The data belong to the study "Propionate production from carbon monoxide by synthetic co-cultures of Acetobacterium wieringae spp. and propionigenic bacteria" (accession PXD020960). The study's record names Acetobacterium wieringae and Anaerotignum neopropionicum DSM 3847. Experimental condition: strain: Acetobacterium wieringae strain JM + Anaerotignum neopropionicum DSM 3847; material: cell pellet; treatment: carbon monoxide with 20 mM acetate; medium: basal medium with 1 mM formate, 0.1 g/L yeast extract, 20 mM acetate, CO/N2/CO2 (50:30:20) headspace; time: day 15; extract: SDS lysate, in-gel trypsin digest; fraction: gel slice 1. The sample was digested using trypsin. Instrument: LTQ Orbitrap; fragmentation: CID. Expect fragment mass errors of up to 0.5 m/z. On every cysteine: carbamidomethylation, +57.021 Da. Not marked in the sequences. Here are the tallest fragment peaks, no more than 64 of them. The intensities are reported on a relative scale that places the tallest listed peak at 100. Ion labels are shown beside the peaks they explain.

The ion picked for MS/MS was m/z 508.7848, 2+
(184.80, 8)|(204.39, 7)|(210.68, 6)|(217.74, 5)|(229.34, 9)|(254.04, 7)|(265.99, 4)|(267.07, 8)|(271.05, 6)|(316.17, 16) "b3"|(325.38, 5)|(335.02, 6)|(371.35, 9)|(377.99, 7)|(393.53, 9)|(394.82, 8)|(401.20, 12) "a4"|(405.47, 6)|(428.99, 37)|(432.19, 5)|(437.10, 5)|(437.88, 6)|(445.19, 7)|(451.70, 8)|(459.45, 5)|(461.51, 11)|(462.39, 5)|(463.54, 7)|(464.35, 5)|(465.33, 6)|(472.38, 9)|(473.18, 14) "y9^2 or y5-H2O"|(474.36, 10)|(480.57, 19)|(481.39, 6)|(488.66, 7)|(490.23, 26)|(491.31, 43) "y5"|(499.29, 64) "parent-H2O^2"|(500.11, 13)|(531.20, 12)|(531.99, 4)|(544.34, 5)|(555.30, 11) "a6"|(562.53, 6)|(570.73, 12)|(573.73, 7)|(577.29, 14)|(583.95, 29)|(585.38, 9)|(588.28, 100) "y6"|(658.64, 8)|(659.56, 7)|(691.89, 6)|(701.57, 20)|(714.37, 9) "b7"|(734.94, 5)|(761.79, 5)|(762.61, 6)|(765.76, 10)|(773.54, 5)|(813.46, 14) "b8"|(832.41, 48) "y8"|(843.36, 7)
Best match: ALMIPGMVGK
Certainty: almost certain
Runners-up: none
Monoisotopic mass: 1015.5558 Da; Precursor mass error: -0.8 ppm; Explained intensity: 41%; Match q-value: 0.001; Observed mass: 1015.555 Da; Order not shown by the fragments: A1-L2, G6-M7, G9-K10